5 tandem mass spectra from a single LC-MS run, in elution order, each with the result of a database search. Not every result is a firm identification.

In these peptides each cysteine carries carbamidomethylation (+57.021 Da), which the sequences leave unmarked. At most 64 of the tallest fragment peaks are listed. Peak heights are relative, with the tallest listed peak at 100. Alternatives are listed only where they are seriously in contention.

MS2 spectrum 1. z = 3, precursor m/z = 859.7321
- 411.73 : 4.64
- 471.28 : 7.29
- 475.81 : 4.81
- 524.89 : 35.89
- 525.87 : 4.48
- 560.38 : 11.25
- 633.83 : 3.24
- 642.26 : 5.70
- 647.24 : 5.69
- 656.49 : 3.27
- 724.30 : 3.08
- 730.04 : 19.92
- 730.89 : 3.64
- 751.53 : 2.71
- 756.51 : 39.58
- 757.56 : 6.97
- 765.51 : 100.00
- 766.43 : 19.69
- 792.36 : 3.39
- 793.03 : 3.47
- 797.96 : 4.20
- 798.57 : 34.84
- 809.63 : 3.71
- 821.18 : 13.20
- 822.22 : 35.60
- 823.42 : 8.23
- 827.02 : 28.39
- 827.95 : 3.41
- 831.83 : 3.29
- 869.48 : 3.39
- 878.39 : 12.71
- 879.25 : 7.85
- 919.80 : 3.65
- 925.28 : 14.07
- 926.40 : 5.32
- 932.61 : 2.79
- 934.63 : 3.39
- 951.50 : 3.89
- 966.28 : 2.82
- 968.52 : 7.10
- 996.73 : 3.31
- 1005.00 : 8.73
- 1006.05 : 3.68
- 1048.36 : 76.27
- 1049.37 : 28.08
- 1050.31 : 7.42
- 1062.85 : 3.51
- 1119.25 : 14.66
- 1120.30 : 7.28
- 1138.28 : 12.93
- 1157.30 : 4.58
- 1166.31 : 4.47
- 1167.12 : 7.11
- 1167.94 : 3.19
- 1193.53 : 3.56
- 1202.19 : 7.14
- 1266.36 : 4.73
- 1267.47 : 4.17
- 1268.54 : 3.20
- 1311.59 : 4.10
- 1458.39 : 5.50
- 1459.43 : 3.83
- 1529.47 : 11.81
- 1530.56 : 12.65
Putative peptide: SRSPVDSPVPASMFAPEPSS[+79.9663]PGAAR (confidence 0.75); alternatively SRSPVDSPVPASMFAPEPS[+79.9663]SPGAAR (confidence 0.15)
Localization is not certain.
Organism: Mus musculus
Identified fragments (first sequence):
- 411.73 : 4.64 "y8^2+"
- 471.28 : 7.29 "y5"
- 475.81 : 4.81 "?"
- 524.89 : 35.89 "y10^2+"
- 525.87 : 4.48 "?"
- 560.38 : 11.25 "y11^2+"
- 633.83 : 3.24 "y12^2+"
- 642.26 : 5.70 "b6"
- 647.24 : 5.69 "?"
- 656.49 : 3.27 "?"
- 724.30 : 3.08 "y8-H3PO4"
- 730.04 : 19.92 "b14^2+"
- 730.89 : 3.64 "?"
- 751.53 : 2.71 "?"
- 756.51 : 39.58 "b15-H2O^2+"
- 757.56 : 6.97 "?"
- 765.51 : 100.00 "b15^2+"
- 766.43 : 19.69 "?"
- 792.36 : 3.39 "?"
- 793.03 : 3.47 "?"
- 797.96 : 4.20 "?"
- 798.57 : 34.84 "?"
- 809.63 : 3.71 "?"
- 821.18 : 13.20 "?"
- 822.22 : 35.60 "y8"
- 823.42 : 8.23 "?"
- 827.02 : 28.39 "?"
- 827.95 : 3.41 "?"
- 831.83 : 3.29 "?"
- 869.48 : 3.39 "?"
- 878.39 : 12.71 "b17^2+"
- 879.25 : 7.85 "?"
- 919.80 : 3.65 "?"
- 925.28 : 14.07 "b9"
- 926.40 : 5.32 "b9 isotope"
- 932.61 : 2.79 "?"
- 934.63 : 3.39 "?"
- 951.50 : 3.89 "?"
- 966.28 : 2.82 "?"
- 968.52 : 7.10 "y19^2+"
- 996.73 : 3.31 "?"
- 1005.00 : 8.73 "b20-H3PO4^2+"
- 1006.05 : 3.68 "?"
- 1048.36 : 76.27 "y10"
- 1049.37 : 28.08 "y10 isotope"
- 1050.31 : 7.42 "?"
- 1062.85 : 3.51 "?"
- 1119.25 : 14.66 "y11"
- 1120.30 : 7.28 "y11 isotope"
- 1138.28 : 12.93 "?"
- 1157.30 : 4.58 "?"
- 1166.31 : 4.47 "b23^2+"
- 1167.12 : 7.11 "?"
- 1167.94 : 3.19 "?"
- 1193.53 : 3.56 "?"
- 1202.19 : 7.14 "b24^2+"
- 1266.36 : 4.73 "y12"
- 1267.47 : 4.17 "y12 isotope"
- 1268.54 : 3.20 "?"
- 1311.59 : 4.10 "b13"
- 1458.39 : 5.50 "?"
- 1459.43 : 3.83 "?"
- 1529.47 : 11.81 "b15"
- 1530.56 : 12.65 "b15 isotope"

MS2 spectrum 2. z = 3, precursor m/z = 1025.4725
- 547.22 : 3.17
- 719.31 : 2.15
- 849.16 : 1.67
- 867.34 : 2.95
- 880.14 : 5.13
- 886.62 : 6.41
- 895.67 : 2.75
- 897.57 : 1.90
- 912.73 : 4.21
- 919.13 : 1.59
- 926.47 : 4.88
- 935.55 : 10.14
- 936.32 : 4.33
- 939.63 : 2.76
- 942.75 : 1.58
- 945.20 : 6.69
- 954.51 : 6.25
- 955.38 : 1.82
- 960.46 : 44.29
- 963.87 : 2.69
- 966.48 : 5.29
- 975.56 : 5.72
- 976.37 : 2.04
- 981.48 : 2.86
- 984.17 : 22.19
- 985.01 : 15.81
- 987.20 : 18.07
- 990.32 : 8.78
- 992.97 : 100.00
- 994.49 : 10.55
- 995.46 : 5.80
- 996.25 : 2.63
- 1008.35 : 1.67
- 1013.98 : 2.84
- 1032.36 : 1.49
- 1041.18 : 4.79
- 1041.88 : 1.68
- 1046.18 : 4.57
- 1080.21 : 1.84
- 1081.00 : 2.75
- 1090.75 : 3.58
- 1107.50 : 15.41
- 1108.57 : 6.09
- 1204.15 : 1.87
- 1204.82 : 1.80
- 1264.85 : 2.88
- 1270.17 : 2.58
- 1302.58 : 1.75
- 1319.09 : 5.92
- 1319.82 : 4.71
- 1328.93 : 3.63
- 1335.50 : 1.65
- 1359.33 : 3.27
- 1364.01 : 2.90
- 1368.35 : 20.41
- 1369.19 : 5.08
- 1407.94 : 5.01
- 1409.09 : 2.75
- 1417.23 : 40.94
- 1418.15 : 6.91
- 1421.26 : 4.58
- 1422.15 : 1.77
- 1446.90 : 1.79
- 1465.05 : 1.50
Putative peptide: IKPVTENLVLPSHTGFCQS[+79.9663]S[+79.9663]GDEALSK (confidence 0.40); alternatively IKPVTENLVLPS[+79.9663]HTGFCQSS[+79.9663]GDEALSK (confidence 0.25); alternatively IKPVTENLVLPS[+79.9663]HTGFCQS[+79.9663]SGDEALSK (confidence 0.15); alternatively IKPVTENLVLPSHT[+79.9663]GFCQSS[+79.9663]GDEALSK (confidence 0.10)
Localization is not certain.
Organism: Mus musculus
Identified fragments (first sequence):
- 547.22 : 3.17 "y5"
- 719.31 : 2.15 "y7"
- 849.16 : 1.67 "?"
- 867.34 : 2.95 "?"
- 880.14 : 5.13 "?"
- 886.62 : 6.41 "?"
- 895.67 : 2.75 "?"
- 897.57 : 1.90 "?"
- 912.73 : 4.21 "?"
- 919.13 : 1.59 "?"
- 926.47 : 4.88 "?"
- 935.55 : 10.14 "y17-H3PO4^2+ or y16^2+"
- 936.32 : 4.33 "?"
- 939.63 : 2.76 "?"
- 942.75 : 1.58 "?"
- 945.20 : 6.69 "?"
- 954.51 : 6.25 "?"
- 955.38 : 1.82 "?"
- 960.46 : 44.29 "?"
- 963.87 : 2.69 "?"
- 966.48 : 5.29 "?"
- 975.56 : 5.72 "?"
- 976.37 : 2.04 "?"
- 981.48 : 2.86 "?"
- 984.17 : 22.19 "y17^2+"
- 985.01 : 15.81 "?"
- 987.20 : 18.07 "?"
- 990.32 : 8.78 "?"
- 992.97 : 100.00 "precursor-H3PO4^3+"
- 994.49 : 10.55 "b9"
- 995.46 : 5.80 "b9 isotope"
- 996.25 : 2.63 "?"
- 1008.35 : 1.67 "?"
- 1013.98 : 2.84 "?"
- 1032.36 : 1.49 "?"
- 1041.18 : 4.79 "?"
- 1041.88 : 1.68 "?"
- 1046.18 : 4.57 "b19-H3PO4^2+"
- 1080.21 : 1.84 "?"
- 1081.00 : 2.75 "?"
- 1090.75 : 3.58 "?"
- 1107.50 : 15.41 "b10"
- 1108.57 : 6.09 "b10 isotope"
- 1204.15 : 1.87 "?"
- 1204.82 : 1.80 "?"
- 1264.85 : 2.88 "?"
- 1270.17 : 2.58 "y23-H3PO4^2+"
- 1302.58 : 1.75 "?"
- 1319.09 : 5.92 "y23^2+"
- 1319.82 : 4.71 "?"
- 1328.93 : 3.63 "b23^2+"
- 1335.50 : 1.65 "?"
- 1359.33 : 3.27 "?"
- 1364.01 : 2.90 "?"
- 1368.35 : 20.41 "y24^2+ or y25-H3PO4^2+"
- 1369.19 : 5.08 "?"
- 1407.94 : 5.01 "?"
- 1409.09 : 2.75 "?"
- 1417.23 : 40.94 "y25^2+"
- 1418.15 : 6.91 "?"
- 1421.26 : 4.58 "b25^2+"
- 1422.15 : 1.77 "?"
- 1446.90 : 1.79 "?"
- 1465.05 : 1.50 "?"

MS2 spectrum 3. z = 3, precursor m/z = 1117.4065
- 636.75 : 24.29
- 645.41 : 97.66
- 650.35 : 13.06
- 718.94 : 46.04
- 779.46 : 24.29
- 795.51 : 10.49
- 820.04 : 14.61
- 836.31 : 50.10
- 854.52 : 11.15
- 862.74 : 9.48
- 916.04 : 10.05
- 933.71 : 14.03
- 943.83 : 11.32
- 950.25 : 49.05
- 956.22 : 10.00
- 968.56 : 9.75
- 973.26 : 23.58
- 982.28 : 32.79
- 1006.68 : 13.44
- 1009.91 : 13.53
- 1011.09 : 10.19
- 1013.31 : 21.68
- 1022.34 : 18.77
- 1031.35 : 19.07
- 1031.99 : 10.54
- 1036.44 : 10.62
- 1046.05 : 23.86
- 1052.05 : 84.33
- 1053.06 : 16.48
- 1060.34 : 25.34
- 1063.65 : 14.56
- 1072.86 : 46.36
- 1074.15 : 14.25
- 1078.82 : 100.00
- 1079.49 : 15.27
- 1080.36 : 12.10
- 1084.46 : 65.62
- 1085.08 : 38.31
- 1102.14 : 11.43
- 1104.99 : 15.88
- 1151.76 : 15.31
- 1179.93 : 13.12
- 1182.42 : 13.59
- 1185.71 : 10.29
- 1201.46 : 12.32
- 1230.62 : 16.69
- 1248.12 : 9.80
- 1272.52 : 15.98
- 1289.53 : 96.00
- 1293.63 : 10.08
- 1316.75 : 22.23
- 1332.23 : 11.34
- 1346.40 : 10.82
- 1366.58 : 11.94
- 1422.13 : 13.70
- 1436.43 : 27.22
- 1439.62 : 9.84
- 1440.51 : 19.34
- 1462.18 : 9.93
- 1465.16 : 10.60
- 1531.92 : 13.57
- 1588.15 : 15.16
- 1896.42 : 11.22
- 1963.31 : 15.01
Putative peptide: WTSDEEDKS[+79.9663]S[+79.9663]DDDDEFPELNGPFCAER (confidence 0.35); alternatively WTS[+79.9663]DEEDKS[+79.9663]SDDDDEFPELNGPFCAER (confidence 0.30); alternatively WTS[+79.9663]DEEDKSS[+79.9663]DDDDEFPELNGPFCAER (confidence 0.20); alternatively WT[+79.9663]SDEEDKS[+79.9663]SDDDDEFPELNGPFCAER (confidence 0.10)
Localization is not certain.
Organism: Mus musculus
Identified fragments (first sequence):
- 636.75 : 24.29 "?"
- 645.41 : 97.66 "y11^2+"
- 650.35 : 13.06 "?"
- 718.94 : 46.04 "y12^2+"
- 779.46 : 24.29 "y6"
- 795.51 : 10.49 "?"
- 820.04 : 14.61 "?"
- 836.31 : 50.10 "y7"
- 854.52 : 11.15 "?"
- 862.74 : 9.48 "?"
- 916.04 : 10.05 "?"
- 933.71 : 14.03 "?"
- 943.83 : 11.32 "?"
- 950.25 : 49.05 "y8"
- 956.22 : 10.00 "y16^2+"
- 968.56 : 9.75 "?"
- 973.26 : 23.58 "b8-H2O"
- 982.28 : 32.79 "b16-H3PO4^2+"
- 1006.68 : 13.44 "?"
- 1009.91 : 13.53 "?"
- 1011.09 : 10.19 "?"
- 1013.31 : 21.68 "y17^2+"
- 1022.34 : 18.77 "?"
- 1031.35 : 19.07 "b16^2+"
- 1031.99 : 10.54 "?"
- 1036.44 : 10.62 "?"
- 1046.05 : 23.86 "?"
- 1052.05 : 84.33 "?"
- 1053.06 : 16.48 "?"
- 1060.34 : 25.34 "b9-H3PO4"
- 1063.65 : 14.56 "y9"
- 1072.86 : 46.36 "?"
- 1074.15 : 14.25 "?"
- 1078.82 : 100.00 "?"
- 1079.49 : 15.27 "?"
- 1080.36 : 12.10 "?"
- 1084.46 : 65.62 "precursor-H3PO4^3+"
- 1085.08 : 38.31 "?"
- 1102.14 : 11.43 "?"
- 1104.99 : 15.88 "?"
- 1151.76 : 15.31 "b19-H3PO4^2+"
- 1179.93 : 13.12 "?"
- 1182.42 : 13.59 "?"
- 1185.71 : 10.29 "?"
- 1201.46 : 12.32 "?"
- 1230.62 : 16.69 "?"
- 1248.12 : 9.80 "?"
- 1272.52 : 15.98 "y11-NH3"
- 1289.53 : 96.00 "y11"
- 1293.63 : 10.08 "?"
- 1316.75 : 22.23 "?"
- 1332.23 : 11.34 "?"
- 1346.40 : 10.82 "?"
- 1366.58 : 11.94 "y22^2+"
- 1422.13 : 13.70 "?"
- 1436.43 : 27.22 "y12"
- 1439.62 : 9.84 "b24-H3PO4^2+ or y24-H3PO4^2+"
- 1440.51 : 19.34 "b11"
- 1462.18 : 9.93 "?"
- 1465.16 : 10.60 "?"
- 1531.92 : 13.57 "y25^2+"
- 1588.15 : 15.16 "?"
- 1896.42 : 11.22 "?"
- 1963.31 : 15.01 "?"

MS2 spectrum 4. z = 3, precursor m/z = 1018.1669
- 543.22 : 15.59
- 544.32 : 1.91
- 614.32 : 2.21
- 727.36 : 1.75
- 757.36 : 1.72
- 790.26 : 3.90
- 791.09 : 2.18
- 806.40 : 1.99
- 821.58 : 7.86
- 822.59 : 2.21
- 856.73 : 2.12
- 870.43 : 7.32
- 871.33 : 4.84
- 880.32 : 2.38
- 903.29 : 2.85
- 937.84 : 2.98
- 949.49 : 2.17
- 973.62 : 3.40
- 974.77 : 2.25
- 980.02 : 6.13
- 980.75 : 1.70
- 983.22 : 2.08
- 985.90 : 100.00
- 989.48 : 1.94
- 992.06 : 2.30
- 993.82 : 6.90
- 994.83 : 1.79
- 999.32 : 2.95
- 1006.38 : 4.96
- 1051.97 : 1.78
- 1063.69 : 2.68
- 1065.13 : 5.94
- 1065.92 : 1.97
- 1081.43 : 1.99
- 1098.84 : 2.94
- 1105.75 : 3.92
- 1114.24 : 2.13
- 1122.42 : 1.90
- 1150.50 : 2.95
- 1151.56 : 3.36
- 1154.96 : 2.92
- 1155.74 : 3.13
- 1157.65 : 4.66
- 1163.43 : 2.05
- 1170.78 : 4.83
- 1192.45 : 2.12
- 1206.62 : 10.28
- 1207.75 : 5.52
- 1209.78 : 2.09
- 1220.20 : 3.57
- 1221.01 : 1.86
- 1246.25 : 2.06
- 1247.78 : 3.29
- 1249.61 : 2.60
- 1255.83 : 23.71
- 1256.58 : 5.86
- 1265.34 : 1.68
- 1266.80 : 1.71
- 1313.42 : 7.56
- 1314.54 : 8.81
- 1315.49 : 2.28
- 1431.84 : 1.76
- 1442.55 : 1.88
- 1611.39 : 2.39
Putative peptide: [-17.0265]-QQIAMSAIVRS[+79.9663]PEHQPSAMSLLAPPSSR (confidence 0.98)
Precursor error: +3.8 ppm
Matched intensity: 50%
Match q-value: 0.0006
Organism: Mus musculus
Identified fragments:
- 543.22 : 15.59 "y5"
- 544.32 : 1.91 "y5 isotope"
- 614.32 : 2.21 "y6"
- 727.36 : 1.75 "?"
- 757.36 : 1.72 "?"
- 790.26 : 3.90 "?"
- 791.09 : 2.18 "?"
- 806.40 : 1.99 "?"
- 821.58 : 7.86 "b15-H3PO4^2+"
- 822.59 : 2.21 "?"
- 856.73 : 2.12 "?"
- 870.43 : 7.32 "?"
- 871.33 : 4.84 "?"
- 880.32 : 2.38 "?"
- 903.29 : 2.85 "?"
- 937.84 : 2.98 "?"
- 949.49 : 2.17 "?"
- 973.62 : 3.40 "?"
- 974.77 : 2.25 "?"
- 980.02 : 6.13 "?"
- 980.75 : 1.70 "?"
- 983.22 : 2.08 "?"
- 985.90 : 100.00 "precursor-H3PO4^3+"
- 989.48 : 1.94 "?"
- 992.06 : 2.30 "?"
- 993.82 : 6.90 "?"
- 994.83 : 1.79 "?"
- 999.32 : 2.95 "?"
- 1006.38 : 4.96 "?"
- 1051.97 : 1.78 "?"
- 1063.69 : 2.68 "?"
- 1065.13 : 5.94 "?"
- 1065.92 : 1.97 "?"
- 1081.43 : 1.99 "?"
- 1098.84 : 2.94 "?"
- 1105.75 : 3.92 "?"
- 1114.24 : 2.13 "y20^2+"
- 1122.42 : 1.90 "?"
- 1150.50 : 2.95 "b11-H3PO4"
- 1151.56 : 3.36 "?"
- 1154.96 : 2.92 "?"
- 1155.74 : 3.13 "?"
- 1157.65 : 4.66 "?"
- 1163.43 : 2.05 "?"
- 1170.78 : 4.83 "y21^2+"
- 1192.45 : 2.12 "?"
- 1206.62 : 10.28 "?"
- 1207.75 : 5.52 "?"
- 1209.78 : 2.09 "?"
- 1220.20 : 3.57 "b22^2+"
- 1221.01 : 1.86 "?"
- 1246.25 : 2.06 "?"
- 1247.78 : 3.29 "b12-H3PO4"
- 1249.61 : 2.60 "y23^2+"
- 1255.83 : 23.71 "b23^2+"
- 1256.58 : 5.86 "?"
- 1265.34 : 1.68 "?"
- 1266.80 : 1.71 "?"
- 1313.42 : 7.56 "?"
- 1314.54 : 8.81 "?"
- 1315.49 : 2.28 "?"
- 1431.84 : 1.76 "?"
- 1442.55 : 1.88 "?"
- 1611.39 : 2.39 "?"

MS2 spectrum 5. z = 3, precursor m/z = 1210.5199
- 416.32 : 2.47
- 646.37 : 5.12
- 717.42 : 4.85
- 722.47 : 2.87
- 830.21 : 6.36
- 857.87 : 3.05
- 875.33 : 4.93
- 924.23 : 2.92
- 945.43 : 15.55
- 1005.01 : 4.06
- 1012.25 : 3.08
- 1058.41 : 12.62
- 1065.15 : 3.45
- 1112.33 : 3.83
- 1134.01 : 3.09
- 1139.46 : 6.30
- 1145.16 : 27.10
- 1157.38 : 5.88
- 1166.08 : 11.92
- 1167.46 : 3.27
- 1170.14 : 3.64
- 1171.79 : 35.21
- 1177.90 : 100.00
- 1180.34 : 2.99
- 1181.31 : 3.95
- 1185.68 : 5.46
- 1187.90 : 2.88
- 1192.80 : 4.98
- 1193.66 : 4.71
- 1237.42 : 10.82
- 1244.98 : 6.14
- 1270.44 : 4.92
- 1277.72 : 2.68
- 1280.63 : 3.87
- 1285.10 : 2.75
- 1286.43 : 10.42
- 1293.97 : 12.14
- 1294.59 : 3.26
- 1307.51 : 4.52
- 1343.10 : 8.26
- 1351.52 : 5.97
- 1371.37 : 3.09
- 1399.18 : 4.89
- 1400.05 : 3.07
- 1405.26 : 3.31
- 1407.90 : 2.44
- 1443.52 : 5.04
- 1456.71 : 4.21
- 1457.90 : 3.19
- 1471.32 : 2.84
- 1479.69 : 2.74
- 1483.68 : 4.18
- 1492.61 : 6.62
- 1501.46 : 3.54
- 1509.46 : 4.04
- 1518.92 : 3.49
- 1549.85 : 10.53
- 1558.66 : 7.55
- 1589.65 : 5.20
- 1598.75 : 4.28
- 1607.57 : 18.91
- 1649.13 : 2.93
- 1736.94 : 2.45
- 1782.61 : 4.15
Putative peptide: GKDETDS[+79.9663]PTVHLGLDSDS[+79.9663]ESELVIDLGEDPSGR (confidence 0.20); alternatively GKDETDS[+79.9663]PTVHLGLDSDSES[+79.9663]ELVIDLGEDPSGR (confidence 0.15); alternatively GKDETDSPTVHLGLDS[+79.9663]DS[+79.9663]ESELVIDLGEDPSGR (confidence 0.15); alternatively GKDETDSPTVHLGLDS[+79.9663]DSES[+79.9663]ELVIDLGEDPSGR (confidence 0.15)
Localization is not certain.
Identified fragments (first sequence):
- 416.32 : 2.47 "?"
- 646.37 : 5.12 "b6"
- 717.42 : 4.85 "?"
- 722.47 : 2.87 "?"
- 830.21 : 6.36 "y8"
- 857.87 : 3.05 "?"
- 875.33 : 4.93 "b17-H3PO4^2+"
- 924.23 : 2.92 "b17^2+"
- 945.43 : 15.55 "y9"
- 1005.01 : 4.06 "?"
- 1012.25 : 3.08 "b10-H3PO4"
- 1058.41 : 12.62 "y10"
- 1065.15 : 3.45 "?"
- 1112.33 : 3.83 "?"
- 1134.01 : 3.09 "?"
- 1139.46 : 6.30 "y11-H2O"
- 1145.16 : 27.10 "?"
- 1157.38 : 5.88 "y11"
- 1166.08 : 11.92 "?"
- 1167.46 : 3.27 "?"
- 1170.14 : 3.64 "?"
- 1171.79 : 35.21 "b21-H2O^2+ or b21-NH3^2+"
- 1177.90 : 100.00 "precursor-H3PO4^3+"
- 1180.34 : 2.99 "b21^2+"
- 1181.31 : 3.95 "?"
- 1185.68 : 5.46 "?"
- 1187.90 : 2.88 "b22-H3PO4^2+"
- 1192.80 : 4.98 "?"
- 1193.66 : 4.71 "?"
- 1237.42 : 10.82 "b23-H3PO4^2+ or b22^2+"
- 1244.98 : 6.14 "?"
- 1270.44 : 4.92 "y12"
- 1277.72 : 2.68 "?"
- 1280.63 : 3.87 "?"
- 1285.10 : 2.75 "?"
- 1286.43 : 10.42 "b23^2+"
- 1293.97 : 12.14 "b24-H3PO4^2+"
- 1294.59 : 3.26 "?"
- 1307.51 : 4.52 "?"
- 1343.10 : 8.26 "b24^2+"
- 1351.52 : 5.97 "?"
- 1371.37 : 3.09 "?"
- 1399.18 : 4.89 "?"
- 1400.05 : 3.07 "?"
- 1405.26 : 3.31 "?"
- 1407.90 : 2.44 "b26-H3PO4^2+"
- 1443.52 : 5.04 "y27-H3PO4^2+"
- 1456.71 : 4.21 "?"
- 1457.90 : 3.19 "?"
- 1471.32 : 2.84 "?"
- 1479.69 : 2.74 "?"
- 1483.68 : 4.18 "?"
- 1492.61 : 6.62 "y27^2+"
- 1501.46 : 3.54 "?"
- 1509.46 : 4.04 "?"
- 1518.92 : 3.49 "?"
- 1549.85 : 10.53 "y28^2+ or b28^2+"
- 1558.66 : 7.55 "b29-H3PO4^2+"
- 1589.65 : 5.20 "?"
- 1598.75 : 4.28 "?"
- 1607.57 : 18.91 "b29^2+ or b30-H3PO4^2+"
- 1649.13 : 2.93 "?"
- 1736.94 : 2.45 "?"
- 1782.61 : 4.15 "y16"

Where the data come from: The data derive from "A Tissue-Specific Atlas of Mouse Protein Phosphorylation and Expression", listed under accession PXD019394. The biological source of the sample is Mus musculus. Recorded for this sample: run type: fraction series; material: testis; extract: phosphopeptides, SCX-IMAC enrichment; fraction: 9. The protease used was trypsin. MS/MS on LTQ Orbitrap, fragmentation by CID. Fragments were measured at unit resolution, so match them within 0.5 m/z.